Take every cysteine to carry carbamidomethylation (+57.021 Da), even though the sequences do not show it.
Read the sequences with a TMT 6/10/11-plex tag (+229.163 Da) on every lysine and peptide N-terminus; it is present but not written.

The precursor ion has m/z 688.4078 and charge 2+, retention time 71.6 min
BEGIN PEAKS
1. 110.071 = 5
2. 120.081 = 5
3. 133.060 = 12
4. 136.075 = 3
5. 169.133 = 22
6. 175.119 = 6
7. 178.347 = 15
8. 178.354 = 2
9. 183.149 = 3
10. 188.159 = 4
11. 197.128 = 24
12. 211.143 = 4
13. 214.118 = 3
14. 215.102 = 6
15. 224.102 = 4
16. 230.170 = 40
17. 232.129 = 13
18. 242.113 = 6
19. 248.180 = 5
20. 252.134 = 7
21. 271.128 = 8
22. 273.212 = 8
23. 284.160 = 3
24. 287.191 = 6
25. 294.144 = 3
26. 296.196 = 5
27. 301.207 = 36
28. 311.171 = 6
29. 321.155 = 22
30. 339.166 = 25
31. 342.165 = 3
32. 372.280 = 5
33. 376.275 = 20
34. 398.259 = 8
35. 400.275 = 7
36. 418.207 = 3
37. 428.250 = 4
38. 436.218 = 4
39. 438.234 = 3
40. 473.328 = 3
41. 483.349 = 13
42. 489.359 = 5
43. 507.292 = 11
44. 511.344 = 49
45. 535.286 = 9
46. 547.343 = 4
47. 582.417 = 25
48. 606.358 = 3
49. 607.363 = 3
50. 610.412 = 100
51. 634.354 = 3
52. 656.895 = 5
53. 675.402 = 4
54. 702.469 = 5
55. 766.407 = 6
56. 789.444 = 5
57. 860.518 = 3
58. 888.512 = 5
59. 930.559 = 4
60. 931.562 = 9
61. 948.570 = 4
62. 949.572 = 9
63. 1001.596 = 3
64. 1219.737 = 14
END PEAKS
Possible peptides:
* APLVPPGSPVVN (99%)
Cleavages seen: 7 of 11 | Precursor neutral mass: 1374.801 Da | Order not fixed by the main ion series: P5-S8, P9-V10
Peak labels: 133.060: y1, 232.129: y2, 428.250: y4, 766.407: y8, 301.207: b1, 398.259: b2, 511.344: b3, 610.412: b4, 948.570: b8, 214.118: y2-H2O, 215.102: y2-NH3, 930.559: b8-H2O, 273.212: a1, 483.349: a3, 582.417: a4, 224.102: internal-PGS-H2O, 242.113: internal-PGS, 252.134: internal-PPG, 284.160: internal-SPV, 296.196: internal-PVV, 339.166: internal-PPGS, 436.218: internal-PPGSP, 438.234: internal-PGSPV, 535.286: internal-PPGSPV, 230.170: intact tag

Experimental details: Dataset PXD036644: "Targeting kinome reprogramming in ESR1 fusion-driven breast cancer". Species listed for the study: Homo sapiens and Mus musculus. Sample details: material: patient-derived xenograft tumor; clinical group: ER-positive breast cancer; fraction: 04. Digest: trypsin. Mass spectrometer LTQ Orbitrap, fragmentation HCD.